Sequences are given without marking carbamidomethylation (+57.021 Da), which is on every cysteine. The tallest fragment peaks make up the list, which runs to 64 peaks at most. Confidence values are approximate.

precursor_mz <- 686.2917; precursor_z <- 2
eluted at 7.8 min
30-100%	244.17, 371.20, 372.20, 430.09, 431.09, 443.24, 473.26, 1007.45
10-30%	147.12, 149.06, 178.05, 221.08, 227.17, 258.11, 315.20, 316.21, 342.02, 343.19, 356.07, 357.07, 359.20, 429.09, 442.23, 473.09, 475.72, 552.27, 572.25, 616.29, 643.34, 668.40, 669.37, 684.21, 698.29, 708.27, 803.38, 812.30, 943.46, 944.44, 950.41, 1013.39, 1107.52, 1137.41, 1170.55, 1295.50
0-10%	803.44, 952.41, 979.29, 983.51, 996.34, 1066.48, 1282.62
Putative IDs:
1. SNYGM(ox)CAVNPSR (high)
Formula: C54H86N18O20S2
Share of listed intensity explained: 15%
Neutral mass: 1370.569 Da
Order taken from the database: S1-Y3, A7-N9, P10-R12
Assignments: 1007.45: y9 | 803.38: y7 | 359.20: y3 | 1013.39: b9 | 475.72: y8++ | 643.34: y6 | 950.41: y8 | 996.34: b9-NH3

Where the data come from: The sample: organism: Schwanniomyces etchellsii; strain: CECT 11406; material: yeast cells. Protease used: trypsin. Instrument: TripleTOF 6600+.